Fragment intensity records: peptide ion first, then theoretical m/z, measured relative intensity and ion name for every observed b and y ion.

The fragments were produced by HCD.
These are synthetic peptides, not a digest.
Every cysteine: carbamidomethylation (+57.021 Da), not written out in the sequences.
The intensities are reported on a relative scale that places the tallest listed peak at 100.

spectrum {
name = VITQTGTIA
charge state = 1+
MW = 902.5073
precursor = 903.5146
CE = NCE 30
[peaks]
m/z: 203.14 | I: 14 <y2+>
m/z: 213.16 | I: 100 <b2+>
m/z: 314.21 | I: 46 <b3+>
m/z: 442.27 | I: 30 <b4+>
m/z: 462.26 | I: 26 <y5+>
m/z: 543.31 | I: 61 <b5+>
m/z: 590.31 | I: 20 <y6+>
m/z: 600.34 | I: 16 <b6+>
m/z: 691.36 | I: 14 <y7+>
m/z: 701.38 | I: 28 <b7+>
m/z: 814.47 | I: 7 <b8+>
}

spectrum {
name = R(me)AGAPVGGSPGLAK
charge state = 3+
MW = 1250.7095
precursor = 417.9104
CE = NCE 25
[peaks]
m/z: 218.15 | I: 2 <y2+>
m/z: 234.14 | I: 21 <b5++>
m/z: 243.16 | I: 7 <y5++>
m/z: 283.67 | I: 1 <b6++>
m/z: 286.67 | I: 2 <y6++>
m/z: 299.18 | I: 1 <b3+>
m/z: 312.18 | I: 3 <b7++>
m/z: 331.23 | I: 1 <y3+>
m/z: 340.70 | I: 1 <b8++>
m/z: 370.22 | I: 100 <b4+>
m/z: 388.26 | I: 2 <y4+>
m/z: 441.76 | I: 2 <y10++>
m/z: 467.27 | I: 4 <b5+>
m/z: 485.31 | I: 19 <y5+>
m/z: 566.34 | I: 10 <b6+>
m/z: 572.34 | I: 4 <y6+>
m/z: 623.36 | I: 2 <b7+>
m/z: 629.36 | I: 8 <y7+>
m/z: 680.38 | I: 3 <b8+>
m/z: 686.38 | I: 60 <y8+>
m/z: 767.42 | I: 2 <b9+>
m/z: 785.45 | I: 6 <y9+>
}

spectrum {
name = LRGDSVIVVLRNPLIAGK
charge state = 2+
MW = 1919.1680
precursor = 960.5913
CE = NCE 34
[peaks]
m/z: 442.24 | I: 100 <b4+>
m/z: 661.90 | I: 20 <b12++>
m/z: 823.51 | I: 20 <b15++>
m/z: 939.56 | I: 20 <b9+>
m/z: 1478.94 | I: 40 <y14+>
}

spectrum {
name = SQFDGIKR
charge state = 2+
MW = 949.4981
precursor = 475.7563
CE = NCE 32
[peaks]
m/z: 175.12 | I: 25 <y1+>
m/z: 216.10 | I: 55 <b2+>
m/z: 237.16 | I: 3 <y4++>
m/z: 294.68 | I: 2 <y5++>
m/z: 303.21 | I: 9 <y2+>
m/z: 363.17 | I: 2 <b3+>
m/z: 368.21 | I: 14 <y6++>
m/z: 416.30 | I: 2 <y3+>
m/z: 432.24 | I: 1 <y7++>
m/z: 473.32 | I: 43 <y4+>
m/z: 588.35 | I: 39 <y5+>
m/z: 735.41 | I: 100 <y6+>
m/z: 776.39 | I: 1 <b7+>
}

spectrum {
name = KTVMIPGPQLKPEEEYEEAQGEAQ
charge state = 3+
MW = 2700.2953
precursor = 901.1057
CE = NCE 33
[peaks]
m/z: 147.08 | I: 16 <y1+>
m/z: 218.11 | I: 19 <y2+>
m/z: 230.15 | I: 6 <b2+>
m/z: 329.22 | I: 3 <b3+>
m/z: 347.16 | I: 2 <y3+>
m/z: 460.26 | I: 19 <b4+>
m/z: 532.24 | I: 4 <y5+>
m/z: 573.34 | I: 100 <b5+>
m/z: 603.27 | I: 1 <y6+>
m/z: 670.40 | I: 3 <b6+>
m/z: 727.42 | I: 9 <b7+>
m/z: 774.93 | I: 6 <b14++>
m/z: 839.45 | I: 32 <b15++>
m/z: 920.98 | I: 19 <b16++>
m/z: 952.53 | I: 5 <b9+>
m/z: 985.50 | I: 24 <b17++>
m/z: 1050.02 | I: 23 <b18++>
m/z: 1065.61 | I: 7 <b10+>
m/z: 1085.54 | I: 14 <b19++>
m/z: 1149.57 | I: 4 <b20++>
m/z: 1178.08 | I: 4 <b21++>
m/z: 1193.71 | I: 4 <b11+>
m/z: 1242.60 | I: 2 <b22++>
}

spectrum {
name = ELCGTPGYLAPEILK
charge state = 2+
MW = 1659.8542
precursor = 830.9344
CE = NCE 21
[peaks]
m/z: 147.11 | I: 2 <y1+>
m/z: 243.13 | I: 3 <b2+>
m/z: 260.20 | I: 3 <y2+>
m/z: 403.16 | I: 6 <b3+>
m/z: 460.19 | I: 2 <b4+>
m/z: 550.82 | I: 8 <y10++>
m/z: 561.23 | I: 32 <b5+>
m/z: 599.38 | I: 14 <y5+>
m/z: 601.34 | I: 2 <y11++>
m/z: 670.41 | I: 9 <y6+>
m/z: 709.87 | I: 16 <y13++>
m/z: 715.31 | I: 1 <b7+>
m/z: 783.50 | I: 8 <y7+>
m/z: 878.37 | I: 3 <b8+>
m/z: 946.56 | I: 1 <y8+>
m/z: 991.46 | I: 3 <b9+>
m/z: 1003.58 | I: 3 <y9+>
m/z: 1062.49 | I: 6 <b10+>
m/z: 1100.64 | I: 100 <y10+>
m/z: 1201.68 | I: 3 <y11+>
m/z: 1258.70 | I: 9 <y12+>
m/z: 1418.73 | I: 2 <y13+>
m/z: 1514.76 | I: 1 <b14+>
}

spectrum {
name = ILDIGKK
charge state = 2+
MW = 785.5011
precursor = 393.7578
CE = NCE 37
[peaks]
m/z: 147.11 | I: 44 <y1+>
m/z: 227.18 | I: 16 <b2+>
m/z: 275.21 | I: 37 <y2+>
m/z: 332.23 | I: 85 <y3+>
m/z: 337.22 | I: 2 <y6++>
m/z: 342.20 | I: 14 <b3+>
m/z: 445.31 | I: 100 <y4+>
m/z: 455.29 | I: 1 <b4+>
m/z: 560.34 | I: 82 <y5+>
m/z: 673.42 | I: 65 <y6+>
}

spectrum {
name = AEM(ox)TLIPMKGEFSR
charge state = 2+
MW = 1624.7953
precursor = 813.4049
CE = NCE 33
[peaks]
m/z: 175.12 | I: 14 <y1+>
m/z: 201.09 | I: 7 <b2+>
m/z: 262.15 | I: 2 <y2+>
m/z: 348.12 | I: 7 <b3+>
m/z: 409.22 | I: 3 <y3+>
m/z: 449.17 | I: 8 <b4+>
m/z: 476.24 | I: 5 <y8++>
m/z: 562.25 | I: 7 <b5+>
m/z: 595.28 | I: 7 <y5+>
m/z: 639.85 | I: 2 <y11++>
m/z: 675.34 | I: 2 <b6+>
m/z: 713.37 | I: 2 <y12++>
m/z: 723.38 | I: 3 <y6+>
m/z: 854.42 | I: 3 <y7+>
m/z: 951.47 | I: 100 <y8+>
m/z: 1064.56 | I: 23 <y9+>
m/z: 1177.64 | I: 8 <y10+>
m/z: 1278.69 | I: 7 <y11+>
}

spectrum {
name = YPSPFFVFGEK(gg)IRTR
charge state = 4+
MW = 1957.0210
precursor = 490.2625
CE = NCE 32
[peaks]
m/z: 175.12 | I: 6 <y1+>
m/z: 261.12 | I: 4 <b2+>
m/z: 348.16 | I: 3 <b3+>
m/z: 374.21 | I: 3 <y8+++>
m/z: 394.25 | I: 4 <y5++>
m/z: 445.21 | I: 4 <b4+>
m/z: 458.77 | I: 6 <y6++>
m/z: 487.28 | I: 57 <y7++>
m/z: 560.81 | I: 100 <y8++>
m/z: 592.28 | I: 15 <b5+>
m/z: 610.35 | I: 31 <y9++>
m/z: 683.88 | I: 10 <y10++>
m/z: 739.34 | I: 18 <b6+>
m/z: 757.42 | I: 4 <y11++>
m/z: 838.41 | I: 4 <b7+>
}